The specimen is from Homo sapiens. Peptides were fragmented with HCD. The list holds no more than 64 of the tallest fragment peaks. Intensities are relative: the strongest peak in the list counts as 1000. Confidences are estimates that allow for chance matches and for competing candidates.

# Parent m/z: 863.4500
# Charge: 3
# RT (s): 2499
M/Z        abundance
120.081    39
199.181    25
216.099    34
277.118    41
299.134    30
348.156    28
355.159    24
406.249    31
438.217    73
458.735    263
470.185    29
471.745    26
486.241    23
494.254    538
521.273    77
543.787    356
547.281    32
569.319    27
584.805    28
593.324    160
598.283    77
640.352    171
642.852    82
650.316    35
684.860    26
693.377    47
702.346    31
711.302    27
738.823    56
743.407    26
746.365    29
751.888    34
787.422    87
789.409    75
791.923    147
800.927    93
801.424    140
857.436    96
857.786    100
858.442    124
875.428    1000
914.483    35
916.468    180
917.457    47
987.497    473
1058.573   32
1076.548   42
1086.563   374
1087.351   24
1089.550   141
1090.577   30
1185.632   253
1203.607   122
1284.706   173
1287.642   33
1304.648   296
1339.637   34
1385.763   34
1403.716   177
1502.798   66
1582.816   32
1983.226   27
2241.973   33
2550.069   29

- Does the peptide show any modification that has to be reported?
  The answer is no.

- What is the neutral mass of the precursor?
  Result 2587.328 Da; calc: (m/z − 1.00728) × 3.

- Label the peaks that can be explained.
  m/z 406.249: y3+
m/z 521.273: y4+
m/z 650.316: y5+
m/z 875.428: y7+
m/z 438.217: y7++
m/z 1089.550: y9+
m/z 1203.607: y10+
m/z 1304.648: y11+
m/z 1403.716: y12+
m/z 1502.798: y13+
m/z 751.888: y13++
m/z 801.424: y14++
m/z 569.319: b5+
m/z 640.352: b6+
m/z 787.422: b7+
m/z 916.468: b8+
m/z 458.735: b8++
m/z 987.497: b9+
m/z 494.254: b9++
m/z 1086.563: b10+
m/z 543.787: b10++
m/z 1185.632: b11+
m/z 593.324: b11++
m/z 1284.706: b12+
m/z 642.852: b12++
m/z 1385.763: b13+
m/z 693.377: b13++
m/z 800.927: b15++
m/z 486.241: y8-NH3++
m/z 1287.642: y11-NH3+
m/z 584.805: b11-NH3++
m/z 684.860: b13-NH3++
m/z 1582.816: b15-H2O+
m/z 791.923: b15-H2O++
m/z 1058.573: a10+
m/z 857.436: p-H2O+++
m/z 857.786: p-NH3+++
m/z 216.099: TN internal
m/z 277.118: FE internal
m/z 348.156: AFE internal
m/z 355.159: PQE internal
m/z 470.185: PQED internal
m/z 598.283: PQEDK internal
m/z 120.081: Imm-F

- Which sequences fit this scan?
  RINNAAFEAVVVTNTIPQEDKMK (90%)

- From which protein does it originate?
  Ribose-phosphate pyrophosphokinase 2 (PRPS2, P11908), residues 260 to 282.

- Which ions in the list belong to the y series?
  y3, y4, y5, y7, y9, y10, y11, y12, y13 and y14.

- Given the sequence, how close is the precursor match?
  Error in ppm: -5.7 (calculated m/z 863.4549).